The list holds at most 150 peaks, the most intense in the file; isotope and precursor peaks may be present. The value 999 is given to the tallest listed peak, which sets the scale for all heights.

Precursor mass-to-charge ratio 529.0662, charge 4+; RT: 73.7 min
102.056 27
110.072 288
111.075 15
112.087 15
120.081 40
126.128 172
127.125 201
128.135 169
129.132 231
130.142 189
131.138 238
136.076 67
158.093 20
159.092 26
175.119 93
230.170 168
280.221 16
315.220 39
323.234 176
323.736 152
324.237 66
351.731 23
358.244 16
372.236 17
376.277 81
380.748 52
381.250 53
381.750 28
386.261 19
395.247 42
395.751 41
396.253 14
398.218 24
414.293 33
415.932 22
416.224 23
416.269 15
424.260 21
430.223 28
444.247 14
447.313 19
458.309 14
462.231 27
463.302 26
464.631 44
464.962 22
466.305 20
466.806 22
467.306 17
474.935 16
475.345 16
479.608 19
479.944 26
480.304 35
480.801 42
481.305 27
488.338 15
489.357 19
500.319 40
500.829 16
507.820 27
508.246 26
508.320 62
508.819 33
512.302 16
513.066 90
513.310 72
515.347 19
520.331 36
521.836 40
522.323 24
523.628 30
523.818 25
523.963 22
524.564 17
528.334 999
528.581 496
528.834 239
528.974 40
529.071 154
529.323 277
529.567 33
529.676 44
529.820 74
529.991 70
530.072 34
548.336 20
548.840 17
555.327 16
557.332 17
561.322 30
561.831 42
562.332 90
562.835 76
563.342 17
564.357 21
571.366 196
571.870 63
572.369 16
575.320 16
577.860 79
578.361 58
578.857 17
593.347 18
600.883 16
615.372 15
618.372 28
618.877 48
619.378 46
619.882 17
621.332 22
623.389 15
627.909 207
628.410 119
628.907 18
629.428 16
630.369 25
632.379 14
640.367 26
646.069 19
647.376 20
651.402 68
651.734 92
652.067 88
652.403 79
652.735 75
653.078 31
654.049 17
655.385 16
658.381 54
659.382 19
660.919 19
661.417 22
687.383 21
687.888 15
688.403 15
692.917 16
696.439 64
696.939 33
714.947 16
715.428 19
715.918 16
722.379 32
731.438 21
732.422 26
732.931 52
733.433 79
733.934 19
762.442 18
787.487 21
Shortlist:
#1 (tmt)-M(ox)MLTHLVVRPGLGSK(tmt)	70%
#2 (tmt)-MM(ox)LTHLVVRPGLGSK(tmt)	25%
Neutral mass: 2112.236 Da
Peak assignments (top candidate):
H immonium	110.072
tag reporter	131.138
tag reporter	129.132
y(10) 2+	627.909
tag reporter	127.125
y(9) 2+	571.366
tag reporter	130.142
tag reporter	126.128
tag reporter	128.135
cleaved tag	230.170
y(10) 2+ 13C	628.410
p-CH4SO 4+	513.066
y(1)	376.277
y(11) 2+	696.439
y(9) 2+ 13C	571.870
b(4)-CH4SO	658.381
y(9) 3+	381.250
y(11) 3+	464.631
y(8) 2+	521.836
y(3)	520.331
y(11) 2+ 13C	696.939
b(4)	722.379
b(5) 2+	430.223
b(2)	508.246
y(11) 3+ 13C	464.962
b(3)	621.332
y(6)	787.487
b(4)-CH4SO 13C	659.382
y(10) 2+ 13C2	628.907
p-H2O 4+	524.564
b(3)-CH4SO	557.332
y(9) 2+ 13C2	572.369
H immonium 13C	111.075
R-NH3 immonium	112.087
b(2)-CH4SO	444.247

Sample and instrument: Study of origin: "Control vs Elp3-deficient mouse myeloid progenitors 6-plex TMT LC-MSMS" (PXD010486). Source species: Mus musculus. The sample: material: bone marrow myeloid progenitor cells (Lineage- Sca1- Kit+); genotypes mixed: control (Elp3 floxed) and Elp3-deficient (Elp3 floxed vav-iCre), 3 each. Protein digestion was performed with trypsin. Acquisition was done on Q Exactive.